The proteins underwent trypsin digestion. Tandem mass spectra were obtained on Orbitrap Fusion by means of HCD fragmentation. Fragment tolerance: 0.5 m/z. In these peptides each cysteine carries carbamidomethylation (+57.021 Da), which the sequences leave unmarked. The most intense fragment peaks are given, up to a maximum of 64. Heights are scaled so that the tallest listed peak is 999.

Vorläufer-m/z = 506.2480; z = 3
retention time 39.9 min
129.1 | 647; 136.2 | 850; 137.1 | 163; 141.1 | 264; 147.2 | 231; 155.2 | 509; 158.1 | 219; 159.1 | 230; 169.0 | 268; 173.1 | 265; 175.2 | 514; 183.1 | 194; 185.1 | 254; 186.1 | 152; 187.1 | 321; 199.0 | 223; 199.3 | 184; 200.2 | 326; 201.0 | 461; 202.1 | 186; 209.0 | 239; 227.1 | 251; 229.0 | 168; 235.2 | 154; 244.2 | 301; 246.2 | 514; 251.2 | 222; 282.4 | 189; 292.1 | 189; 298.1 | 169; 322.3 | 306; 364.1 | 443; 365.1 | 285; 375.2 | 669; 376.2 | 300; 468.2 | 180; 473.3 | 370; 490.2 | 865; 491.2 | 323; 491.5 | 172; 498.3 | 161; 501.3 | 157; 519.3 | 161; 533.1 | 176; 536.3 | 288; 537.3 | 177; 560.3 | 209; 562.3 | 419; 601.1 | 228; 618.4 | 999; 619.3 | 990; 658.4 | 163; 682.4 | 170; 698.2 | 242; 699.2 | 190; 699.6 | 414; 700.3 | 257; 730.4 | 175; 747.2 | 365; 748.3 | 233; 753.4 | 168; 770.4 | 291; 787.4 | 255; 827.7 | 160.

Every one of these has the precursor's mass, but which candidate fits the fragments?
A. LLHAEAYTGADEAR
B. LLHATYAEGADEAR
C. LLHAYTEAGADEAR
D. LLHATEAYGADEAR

Result: B, LLHATYAEGADEAR.

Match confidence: very strong, 99%
Matched peaks: 175.2 (y1); 246.2 (y2); 375.2 (y3); 490.2 (y4); 618.4 (y6); 747.2 (y7); 491.5 (y9^2+); 227.1 (b2); 364.1 (b3); 536.3 (b5); 770.4 (b7); 158.1 (y1-17); 136.2 (Imm-Y); 491.2 (y4 isotope)